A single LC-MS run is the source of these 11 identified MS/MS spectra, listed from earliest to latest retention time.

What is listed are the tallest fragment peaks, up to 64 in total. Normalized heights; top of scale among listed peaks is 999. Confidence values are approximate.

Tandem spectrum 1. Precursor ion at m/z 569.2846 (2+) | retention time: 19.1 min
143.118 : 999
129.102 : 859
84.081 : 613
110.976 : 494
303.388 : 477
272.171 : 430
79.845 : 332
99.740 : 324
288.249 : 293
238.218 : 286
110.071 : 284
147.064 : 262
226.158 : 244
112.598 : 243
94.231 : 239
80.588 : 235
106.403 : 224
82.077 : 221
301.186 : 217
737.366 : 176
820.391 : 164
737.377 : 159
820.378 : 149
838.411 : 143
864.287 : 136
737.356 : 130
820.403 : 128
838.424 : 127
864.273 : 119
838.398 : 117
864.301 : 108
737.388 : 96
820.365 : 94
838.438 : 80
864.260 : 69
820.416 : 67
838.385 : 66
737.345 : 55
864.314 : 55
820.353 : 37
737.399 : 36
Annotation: a2 = 143.118 | y2 = 272.171 | imm(H) = 110.071 | y6 = 737.366 | y7 = 838.411 | y7-18 = 820.403
Peptide candidates:
* GLETAQEHPR | strong
PTMs: none
Molecular formula: C47H76N16O17
Theoretical neutral mass: 1136.5574 Da
Share of listed intensity explained: 23%

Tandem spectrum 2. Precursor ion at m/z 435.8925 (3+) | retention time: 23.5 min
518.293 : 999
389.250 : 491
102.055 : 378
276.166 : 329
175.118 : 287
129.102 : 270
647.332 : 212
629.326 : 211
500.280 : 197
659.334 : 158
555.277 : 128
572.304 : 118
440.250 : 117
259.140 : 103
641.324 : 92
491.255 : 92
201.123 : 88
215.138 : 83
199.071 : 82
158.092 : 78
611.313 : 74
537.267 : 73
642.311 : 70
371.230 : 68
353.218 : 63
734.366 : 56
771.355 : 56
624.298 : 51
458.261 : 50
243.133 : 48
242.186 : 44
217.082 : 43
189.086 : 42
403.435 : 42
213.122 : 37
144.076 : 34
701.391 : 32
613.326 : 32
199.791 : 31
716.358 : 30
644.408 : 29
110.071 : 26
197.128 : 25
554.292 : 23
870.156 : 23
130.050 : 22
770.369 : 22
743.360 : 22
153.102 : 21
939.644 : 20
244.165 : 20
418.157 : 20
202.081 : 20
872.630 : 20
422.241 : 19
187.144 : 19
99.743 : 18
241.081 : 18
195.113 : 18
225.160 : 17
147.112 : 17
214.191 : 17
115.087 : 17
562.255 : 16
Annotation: y4 = 518.293 | y3 = 389.250 | imm(E) = 102.055 | y2 = 276.166 | y1 = 175.118 | y5 = 647.332 | y5-18 = 629.326 | y4-18 = 500.280 | b6 = 659.334 | b5-17 = 555.277 | b5 = 572.304 | b4-18 = 440.250 | y2-17 = 259.140 | b6-18 = 641.324 | int. LT = 215.138 | int. ES-18 = 199.071 | y1-17 = 158.092 | b6-17 = 642.311 | b3 = 371.230 | b3-18 = 353.218 | y6 = 734.366 | b7-17 = 771.355 | b4 = 458.261 | int. LE = 243.133 | b2 = 242.186 | int. ES = 217.082 | int. ES-28 = 189.086 | y6-18 = 716.358 | int. LT-18 = 197.128 | b5-18 = 554.292 | b7-18 = 770.369 | int. ESNS = 418.157 | int. SN = 202.081 | int. LT-28 = 187.144 | b2-17 = 225.160 | a2 = 214.191
Peptide candidates:
* KLESNSEELTR | very strong
PTMs: none
Molecular formula: C53H92N16O22
Theoretical neutral mass: 1304.6572 Da
Share of listed intensity explained: 80%

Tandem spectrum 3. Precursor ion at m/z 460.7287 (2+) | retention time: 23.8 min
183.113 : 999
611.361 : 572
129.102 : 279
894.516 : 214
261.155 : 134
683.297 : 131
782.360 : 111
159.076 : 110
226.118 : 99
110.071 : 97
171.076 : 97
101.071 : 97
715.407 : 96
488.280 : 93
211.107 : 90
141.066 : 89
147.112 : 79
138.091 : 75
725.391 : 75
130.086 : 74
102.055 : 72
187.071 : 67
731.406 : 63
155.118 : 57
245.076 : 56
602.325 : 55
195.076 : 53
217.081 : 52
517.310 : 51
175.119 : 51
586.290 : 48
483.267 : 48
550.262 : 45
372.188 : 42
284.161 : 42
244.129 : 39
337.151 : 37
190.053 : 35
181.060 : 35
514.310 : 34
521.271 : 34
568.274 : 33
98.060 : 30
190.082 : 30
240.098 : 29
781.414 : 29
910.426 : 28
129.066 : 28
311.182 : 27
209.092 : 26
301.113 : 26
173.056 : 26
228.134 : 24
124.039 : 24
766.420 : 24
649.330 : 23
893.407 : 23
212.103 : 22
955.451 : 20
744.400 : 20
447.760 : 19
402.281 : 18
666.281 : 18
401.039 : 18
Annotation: y6 = 731.406 | y4 = 517.310 | y1 = 175.119 | b1 = 190.053 | y3 = 402.281
Peptide candidates:
* (+42.01)-M(+15.99)DVDKVR | strong
PTMs: acetylation on the N-terminus and oxidation on M1
Molecular formula: C37H65N11O14S
Theoretical neutral mass: 919.4433 Da
Share of listed intensity explained: 4%

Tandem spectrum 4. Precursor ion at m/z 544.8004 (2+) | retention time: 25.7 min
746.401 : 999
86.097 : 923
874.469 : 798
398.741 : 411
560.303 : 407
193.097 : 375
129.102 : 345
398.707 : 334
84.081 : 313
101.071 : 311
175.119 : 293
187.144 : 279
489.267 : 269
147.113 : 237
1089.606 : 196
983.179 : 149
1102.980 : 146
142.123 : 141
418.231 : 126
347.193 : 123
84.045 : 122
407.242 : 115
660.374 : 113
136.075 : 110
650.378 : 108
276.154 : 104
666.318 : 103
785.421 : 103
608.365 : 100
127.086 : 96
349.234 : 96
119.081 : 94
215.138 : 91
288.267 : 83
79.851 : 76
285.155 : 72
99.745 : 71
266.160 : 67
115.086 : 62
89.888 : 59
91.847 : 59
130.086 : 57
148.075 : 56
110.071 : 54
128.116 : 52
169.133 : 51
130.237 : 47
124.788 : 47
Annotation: y8 = 746.401 | imm(L/I) = 86.097 | y9 = 874.469 | y6 = 560.303 | y1-18 = 129.102 | imm(K-17) = 84.081 | imm(Q) = 101.071 | a2 = 187.144 | y5 = 489.267 | y1 = 147.113 | y4 = 418.231 | y3 = 347.193 | imm(E-18) = 84.045 | y2 = 276.154 | b2 = 215.138 | int. AAAA = 285.155 | y1-17 = 130.086
Peptide candidates:
* LTQSVAAAAEK | very strong
PTMs: none
Molecular formula: C46H81N13O17
Theoretical neutral mass: 1087.5873 Da
Share of listed intensity explained: 59%

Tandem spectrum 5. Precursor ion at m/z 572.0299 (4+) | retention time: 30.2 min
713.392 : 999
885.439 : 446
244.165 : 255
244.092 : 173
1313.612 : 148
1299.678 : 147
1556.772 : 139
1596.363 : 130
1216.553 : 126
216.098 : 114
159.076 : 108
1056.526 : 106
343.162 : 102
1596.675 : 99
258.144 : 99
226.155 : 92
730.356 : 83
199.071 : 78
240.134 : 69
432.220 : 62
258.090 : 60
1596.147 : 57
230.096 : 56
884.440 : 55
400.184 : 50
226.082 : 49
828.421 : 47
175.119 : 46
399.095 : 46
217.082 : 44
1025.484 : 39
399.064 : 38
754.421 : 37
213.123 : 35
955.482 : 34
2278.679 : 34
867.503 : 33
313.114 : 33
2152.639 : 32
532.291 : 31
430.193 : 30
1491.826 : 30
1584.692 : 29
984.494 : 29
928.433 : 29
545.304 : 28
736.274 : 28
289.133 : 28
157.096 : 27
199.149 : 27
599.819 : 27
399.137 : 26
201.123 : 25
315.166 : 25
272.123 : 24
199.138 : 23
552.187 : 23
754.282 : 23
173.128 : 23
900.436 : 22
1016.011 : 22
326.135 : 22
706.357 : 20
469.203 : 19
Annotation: y2 = 244.165 | b2 = 244.092 | y11 = 1299.678 | y13 = 1556.772 | a2 = 216.098 | b3 = 343.162 | y2-18 = 226.155 | y12^2 = 730.356 | b4 = 400.184 | b2-18 = 226.082 | y4 = 532.291 | y10^2 = 599.819 | a3 = 315.166 | b3-17 = 326.135
Peptide candidates:
* NEVGLSEPC(+57.02)TANRPVEC(+57.02)KPK | strong
PTMs: carbamidomethylation on C9 and carbamidomethylation on C17
Molecular formula: C94H157N29O33S2
Theoretical neutral mass: 2284.0940 Da
Share of listed intensity explained: 26%
Likely co-fragmented peptide: TGVGDPAIQER, 2+, precursor 571.79. Ions: b2 = 159.076 | y1 = 175.119 | b3 = 258.144 | b5 = 430.193 | y3 = 432.220 | y4 = 545.304 | y6 = 713.392 | y7 = 828.421 | y8 = 885.439

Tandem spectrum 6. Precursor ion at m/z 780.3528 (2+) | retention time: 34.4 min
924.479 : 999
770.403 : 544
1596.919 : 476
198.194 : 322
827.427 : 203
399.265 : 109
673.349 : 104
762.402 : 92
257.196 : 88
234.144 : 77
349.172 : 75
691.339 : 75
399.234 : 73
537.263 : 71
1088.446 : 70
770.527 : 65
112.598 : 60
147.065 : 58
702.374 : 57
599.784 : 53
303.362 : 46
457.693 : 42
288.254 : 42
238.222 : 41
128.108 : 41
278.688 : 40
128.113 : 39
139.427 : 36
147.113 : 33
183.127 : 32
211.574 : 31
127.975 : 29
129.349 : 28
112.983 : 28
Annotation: y9 = 924.479 | y7 = 770.403 | y8 = 827.427 | y6 = 673.349 | y2 = 234.144 | y3 = 349.172 | int. PPNID = 537.263 | y1 = 147.113
Peptide candidates:
* MSGSGDTPGPPNIDSK | strong
PTMs: none
Molecular formula: C63H102N18O26S
Theoretical neutral mass: 1558.6933 Da
Share of listed intensity explained: 50%

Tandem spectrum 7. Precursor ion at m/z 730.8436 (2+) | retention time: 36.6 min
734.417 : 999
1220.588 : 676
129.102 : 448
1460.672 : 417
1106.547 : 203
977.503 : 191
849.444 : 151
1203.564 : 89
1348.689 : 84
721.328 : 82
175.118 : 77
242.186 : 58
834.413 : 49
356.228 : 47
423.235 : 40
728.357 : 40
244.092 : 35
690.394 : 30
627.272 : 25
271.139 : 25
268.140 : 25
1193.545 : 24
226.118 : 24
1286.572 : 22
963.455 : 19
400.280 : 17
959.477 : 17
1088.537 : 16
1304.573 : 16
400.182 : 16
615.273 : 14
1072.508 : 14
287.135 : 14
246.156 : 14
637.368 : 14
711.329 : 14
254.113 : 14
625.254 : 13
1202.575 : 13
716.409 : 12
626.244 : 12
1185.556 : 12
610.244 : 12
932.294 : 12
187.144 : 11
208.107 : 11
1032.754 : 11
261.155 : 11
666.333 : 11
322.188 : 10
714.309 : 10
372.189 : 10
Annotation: p = 1460.672 | y6 = 721.328 | y1 = 175.118 | y7 = 834.413 | b5 = 627.272 | b2 = 268.140 | y10 = 1193.545 | b11 = 1286.572 | y8 = 963.455 | y2-17 = 287.135 | b5-17 = 610.244
Peptide candidates:
* (-17.03)-QRTEELSAQMER | strong
PTMs: cyclisation to pyroglutamate on the N-terminus
Molecular formula: C58H97N19O23S
Theoretical neutral mass: 1459.6725 Da
Share of listed intensity explained: 18%
Likely co-fragmented peptide: IKNEQDPTLTFR, 2+, precursor 731.39. Ions: b2 = 242.186 | y2 = 322.188 | b3 = 356.228 | y3 = 423.235 | y5 = 637.368 | b6 = 728.357 | y6 = 734.417 | y7 = 849.444 | y8 = 977.503 | y9 = 1106.547 | y10 = 1220.588 | y11 = 1348.689

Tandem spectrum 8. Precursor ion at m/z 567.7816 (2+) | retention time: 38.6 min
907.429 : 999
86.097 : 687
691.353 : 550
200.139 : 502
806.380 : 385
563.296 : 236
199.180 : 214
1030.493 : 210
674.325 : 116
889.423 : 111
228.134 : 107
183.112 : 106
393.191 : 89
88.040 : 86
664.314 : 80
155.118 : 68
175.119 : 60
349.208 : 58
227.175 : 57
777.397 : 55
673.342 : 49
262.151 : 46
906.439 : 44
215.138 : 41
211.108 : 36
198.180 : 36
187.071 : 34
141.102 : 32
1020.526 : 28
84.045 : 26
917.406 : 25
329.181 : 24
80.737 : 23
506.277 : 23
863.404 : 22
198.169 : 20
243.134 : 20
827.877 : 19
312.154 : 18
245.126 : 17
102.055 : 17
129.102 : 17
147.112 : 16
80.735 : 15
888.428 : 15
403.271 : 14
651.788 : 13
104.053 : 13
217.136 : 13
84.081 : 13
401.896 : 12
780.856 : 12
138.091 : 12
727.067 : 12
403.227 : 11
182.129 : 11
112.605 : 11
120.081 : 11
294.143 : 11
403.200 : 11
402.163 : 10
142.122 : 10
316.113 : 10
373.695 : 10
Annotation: y8 = 907.429 | imm(L/I) = 86.097 | y6 = 691.353 | a2 = 200.139 | y7 = 806.380 | y5 = 563.296 | y6-17 = 674.325 | y8-18 = 889.423 | b2 = 228.134 | y3 = 393.191 | imm(D) = 88.040 | y1 = 175.119 | y6-18 = 673.342 | y2 = 262.151 | int. LT = 215.138 | b2-17 = 211.108 | imm(Q-17) = 84.045 | b3 = 329.181 | y4 = 506.277 | b3-17 = 312.154 | y2-17 = 245.126 | imm(M) = 104.053 | int. TDQG = 402.163
Peptide candidates:
* NLTDQGIMSR | very strong
PTMs: none
Molecular formula: C45H79N15O17S
Theoretical neutral mass: 1133.5499 Da
Share of listed intensity explained: 75%

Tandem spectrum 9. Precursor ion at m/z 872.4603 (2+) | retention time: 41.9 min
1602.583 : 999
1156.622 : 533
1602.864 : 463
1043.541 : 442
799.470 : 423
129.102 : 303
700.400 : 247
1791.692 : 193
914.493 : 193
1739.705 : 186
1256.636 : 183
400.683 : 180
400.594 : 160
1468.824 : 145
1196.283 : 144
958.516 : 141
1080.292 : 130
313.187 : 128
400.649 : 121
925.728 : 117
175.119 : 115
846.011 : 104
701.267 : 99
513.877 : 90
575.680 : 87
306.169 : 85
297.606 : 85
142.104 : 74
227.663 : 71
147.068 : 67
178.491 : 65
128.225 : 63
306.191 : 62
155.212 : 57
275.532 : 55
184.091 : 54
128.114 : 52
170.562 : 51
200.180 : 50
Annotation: y10 = 1156.622 | y9 = 1043.541 | y7 = 799.470 | y6 = 700.400 | y8 = 914.493 | int. PSK = 313.187 | y1 = 175.119
Peptide candidates:
* SSTPSKLEDVPVESIR | strong
PTMs: none
Molecular formula: C74H126N20O28
Theoretical neutral mass: 1742.9050 Da
Share of listed intensity explained: 31%

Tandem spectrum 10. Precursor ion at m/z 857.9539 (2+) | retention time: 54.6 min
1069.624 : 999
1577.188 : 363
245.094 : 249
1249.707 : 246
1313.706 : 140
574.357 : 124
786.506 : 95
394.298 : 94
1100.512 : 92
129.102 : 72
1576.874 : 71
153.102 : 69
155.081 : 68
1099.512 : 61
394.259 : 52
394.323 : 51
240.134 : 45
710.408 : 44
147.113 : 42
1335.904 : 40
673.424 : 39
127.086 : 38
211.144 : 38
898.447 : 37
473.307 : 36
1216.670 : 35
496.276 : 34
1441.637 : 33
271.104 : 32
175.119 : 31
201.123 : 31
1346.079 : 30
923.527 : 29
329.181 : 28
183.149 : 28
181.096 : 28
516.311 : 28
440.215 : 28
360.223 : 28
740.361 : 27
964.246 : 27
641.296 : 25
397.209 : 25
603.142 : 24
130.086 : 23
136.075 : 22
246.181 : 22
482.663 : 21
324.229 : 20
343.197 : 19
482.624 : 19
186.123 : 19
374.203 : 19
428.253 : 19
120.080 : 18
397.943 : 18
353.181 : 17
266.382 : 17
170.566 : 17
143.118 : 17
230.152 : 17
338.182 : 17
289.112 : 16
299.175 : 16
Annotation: y10 = 1069.624 | int. PM(+15.99) = 245.094 | y12-64 = 1249.707 | y12 = 1313.706 | y5 = 574.357 | y7 = 786.506 | y1-18 = 129.102 | int. PG = 155.081 | b3-18 = 240.134 | y1 = 147.113 | y6 = 673.424 | int. PG-28 = 127.086 | y4 = 473.307 | y11 = 1216.670 | int. PGELV = 496.276 | int. SI = 201.123 | int. TIN = 329.181 | y3 = 360.223 | int. PM(+15.99)PGEL = 641.296 | int. PGEL = 397.209 | y1-17 = 130.086 | y2 = 246.181 | y3-17 = 343.197 | int. VTIN = 428.253 | a3 = 230.152
Peptide candidates:
* GSIGSPM(+15.99)PGELVTINVK | very strong
PTMs: oxidation on M7
Molecular formula: C74H127N19O25S
Theoretical neutral mass: 1713.8971 Da
Share of listed intensity explained: 60%

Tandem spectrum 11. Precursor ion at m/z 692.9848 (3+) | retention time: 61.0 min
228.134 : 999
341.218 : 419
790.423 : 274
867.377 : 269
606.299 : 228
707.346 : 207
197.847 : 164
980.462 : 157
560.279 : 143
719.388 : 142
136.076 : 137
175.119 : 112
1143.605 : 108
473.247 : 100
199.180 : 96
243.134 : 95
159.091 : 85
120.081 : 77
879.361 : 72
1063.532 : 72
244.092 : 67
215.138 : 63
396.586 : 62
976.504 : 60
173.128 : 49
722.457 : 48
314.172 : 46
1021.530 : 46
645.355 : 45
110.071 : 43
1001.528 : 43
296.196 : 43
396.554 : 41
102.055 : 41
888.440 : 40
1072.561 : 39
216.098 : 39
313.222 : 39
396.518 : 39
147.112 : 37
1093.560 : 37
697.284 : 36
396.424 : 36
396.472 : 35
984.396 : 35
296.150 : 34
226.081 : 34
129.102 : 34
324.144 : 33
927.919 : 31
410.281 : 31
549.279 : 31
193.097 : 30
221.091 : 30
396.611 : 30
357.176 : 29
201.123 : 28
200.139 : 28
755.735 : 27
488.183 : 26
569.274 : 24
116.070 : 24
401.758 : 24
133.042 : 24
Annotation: y7 = 867.377 | y6 = 707.346 | y8 = 980.462 | y5 = 560.279 | y1 = 175.119 | y4 = 473.247 | imm(F) = 120.081 | b2 = 244.092 | imm(E) = 102.055 | a2 = 216.098 | b2-18 = 226.081 | int. PTEC(+57.02) = 488.183 | imm(C(cam)) = 133.042
Peptide candidates:
* NEPTEC(+57.02)GPVLLC(+57.02)FSPSNR | strong
PTMs: carbamidomethylation on C6 and carbamidomethylation on C12
Molecular formula: C87H137N25O30S2
Theoretical neutral mass: 2075.9405 Da
Share of listed intensity explained: 23%
Likely co-fragmented peptide: LEAALNELIEDR, 2+, precursor 693.37. Ions: b2 = 243.134 | b3 = 314.172 | y5 = 645.355 | y7 = 888.440 | y8 = 1001.528 | y9 = 1072.561 | y10 = 1143.605

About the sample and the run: The analysed material came from Schistosoma mansoni. Sample details: material: esophageal fragment of adult worm; time: adult, 45 days after mouse infection. The peptides result from digestion with trypsin. The instrument used was Q Exactive HF.